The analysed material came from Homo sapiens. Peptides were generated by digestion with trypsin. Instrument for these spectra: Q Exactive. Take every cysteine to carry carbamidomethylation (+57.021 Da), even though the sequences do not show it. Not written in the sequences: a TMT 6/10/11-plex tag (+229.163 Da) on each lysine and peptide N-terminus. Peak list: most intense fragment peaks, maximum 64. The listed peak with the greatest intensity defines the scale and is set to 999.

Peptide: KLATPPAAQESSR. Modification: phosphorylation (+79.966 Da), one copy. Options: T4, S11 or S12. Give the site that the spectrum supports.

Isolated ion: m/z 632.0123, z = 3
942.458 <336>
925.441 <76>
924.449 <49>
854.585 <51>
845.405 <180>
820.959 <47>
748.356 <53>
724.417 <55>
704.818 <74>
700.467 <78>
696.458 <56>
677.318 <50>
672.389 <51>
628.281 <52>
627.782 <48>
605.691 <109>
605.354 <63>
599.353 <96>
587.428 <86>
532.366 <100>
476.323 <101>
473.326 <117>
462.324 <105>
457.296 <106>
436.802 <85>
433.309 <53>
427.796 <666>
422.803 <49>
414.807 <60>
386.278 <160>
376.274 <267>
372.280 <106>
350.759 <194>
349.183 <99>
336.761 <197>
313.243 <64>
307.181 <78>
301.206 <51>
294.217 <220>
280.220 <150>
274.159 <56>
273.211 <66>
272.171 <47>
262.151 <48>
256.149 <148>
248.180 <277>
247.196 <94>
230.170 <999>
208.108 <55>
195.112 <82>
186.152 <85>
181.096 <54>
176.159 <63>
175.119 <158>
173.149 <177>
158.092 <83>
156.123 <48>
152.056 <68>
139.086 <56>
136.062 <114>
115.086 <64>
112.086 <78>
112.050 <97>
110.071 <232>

Putting the modification on T4 matches y3+ at 349.183, y8+ at 845.405 and y9+ at 942.458; putting it on S11 does not. ion(s): y3+ at 349.183, y8+ at 845.405 and y9+ at 942.458 | fits: T4 | does not fit: S12. Modified at T4: KLAT[Phospho]PPAAQESSR.

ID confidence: 99%
Fragment annotation:
imm(R-NH3) 112.09
y1-NH3+ 158.09
y1+ 175.12
cleaved tag 230.17
y2+ 262.15
b1++ 294.22
y3+ 349.18
b2++ 350.76
b3++ 386.28
b4-H3PO4++ 427.80
b5-H3PO4++ 476.32
b1+ 587.43
precursor-H3PO4+++ 599.35
y6+ 677.32
y7+ 748.36
y8+ 845.41
b4-H3PO4+ 854.59
y9-H2O+ 924.45
y9-NH3+ 925.44
y9+ 942.46